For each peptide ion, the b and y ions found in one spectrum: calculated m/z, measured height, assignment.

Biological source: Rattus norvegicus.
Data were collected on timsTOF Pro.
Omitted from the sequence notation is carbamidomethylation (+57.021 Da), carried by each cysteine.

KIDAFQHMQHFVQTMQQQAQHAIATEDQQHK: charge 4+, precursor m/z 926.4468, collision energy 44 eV
357.213; 601 (b3),
618.801; 706 (b10++),
639.315; 608 (y11++),
692.335; 376 (b11++),
703.377; 428 (b6),
741.869; 511 (b12++),
885.406; 436 (y7),
930.951; 503 (y16++),
956.443; 999 (y8),
971.477; 300 (b8),
985.972; 488 (b16++),
1046.995; 623 (y18++),
1069.527; 639 (y9),
1140.564; 143 (y10),
1277.623; 390 (y11)

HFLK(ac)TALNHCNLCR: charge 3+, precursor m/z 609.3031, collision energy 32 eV
285.135; 560 (b2),
335.150; 579 (y2),
398.219; 95 (b3),
430.187; 76 (y6++),
448.234; 420 (y3),
487.208; 477 (y7++),
543.750; 554 (y8++),
552.801; 700 (b9++),
562.277; 452 (y4),
568.324; 611 (b4),
579.269; 617 (y9++),
629.793; 414 (y10++),
632.816; 369 (b10++),
669.372; 274 (b5),
689.838; 299 (b11++),
714.845; 611 (y11++),
722.307; 999 (y5),
740.409; 585 (b6),
746.380; 382 (b12++),
771.387; 782 (y12++),
826.395; 407 (b13++),
844.922; 528 (y13++),
853.493; 337 (b7),
859.366; 350 (y6),
967.536; 395 (b8),
973.409; 535 (y7),
1086.493; 484 (y8),
1157.530; 185 (y9),
1258.578; 57 (y10)

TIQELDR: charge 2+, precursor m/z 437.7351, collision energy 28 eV
215.139; 43 (b2),
290.146; 101 (y2),
343.198; 76 (b3),
403.230; 162 (y3),
532.273; 434 (y4),
660.331; 999 (y5),
773.415; 95 (y6)

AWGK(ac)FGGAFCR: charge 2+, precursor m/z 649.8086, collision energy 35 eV
258.124; 247 (b2),
335.150; 307 (y2),
482.218; 434 (y3),
485.251; 357 (b4),
553.255; 538 (y4),
610.277; 77 (y5),
632.319; 143 (b5),
667.298; 631 (y6),
689.341; 230 (b6),
746.362; 335 (b7),
814.366; 999 (y7),
817.399; 329 (b8),
984.472; 615 (y8),
1041.493; 851 (y9)

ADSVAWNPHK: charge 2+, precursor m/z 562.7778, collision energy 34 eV
274.103; 226 (b3),
284.172; 289 (y2),
381.224; 485 (y3),
444.209; 209 (b5),
495.267; 351 (y4),
630.288; 272 (b6),
681.347; 426 (y5),
752.384; 999 (y6),
851.452; 226 (y7),
938.484; 334 (y8),
1053.511; 46 (y9)

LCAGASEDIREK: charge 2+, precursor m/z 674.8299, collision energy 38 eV
274.122; 662 (b2),
345.159; 160 (b3),
402.181; 614 (b4),
432.257; 331 (y3),
473.218; 379 (b5),
545.341; 700 (y4),
660.367; 422 (y5),
789.410; 112 (y6),
876.442; 742 (y7),
947.479; 315 (y8),
1004.501; 224 (y9),
1075.538; 999 (y10),
1235.568; 251 (y11)

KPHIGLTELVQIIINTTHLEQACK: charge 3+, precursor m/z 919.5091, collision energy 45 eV
378.181; 253 (y3),
506.239; 427 (y4),
533.319; 405 (b5),
601.285; 543 (y10++),
608.856; 746 (b11++),
635.282; 340 (y5),
665.398; 514 (b12++),
721.940; 601 (b13++),
748.366; 376 (y6),
778.482; 398 (b14++),
834.941; 746 (y14++),
876.494; 405 (b8),
886.027; 246 (b16++),
936.551; 449 (b17++),
986.472; 246 (y8),
1061.623; 485 (b19++),
1087.520; 376 (y9),
1088.646; 246 (b10),
1126.144; 485 (b20++),
1141.115; 999 (y20++),
1201.563; 492 (y10),
1314.647; 369 (y11),
1427.731; 355 (y12),
1540.815; 398 (y13)

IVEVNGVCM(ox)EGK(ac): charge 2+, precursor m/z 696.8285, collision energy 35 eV
213.160; 578 (b2),
342.202; 816 (b3),
375.187; 477 (y3),
441.271; 999 (b4),
522.223; 641 (y4),
555.314; 211 (b5),
612.335; 467 (b6),
682.253; 706 (y5),
711.404; 458 (b7),
781.322; 165 (y6),
838.343; 586 (y7),
952.386; 330 (y8),
1051.455; 458 (y9),
1147.512; 458 (b10),
1180.497; 449 (y10)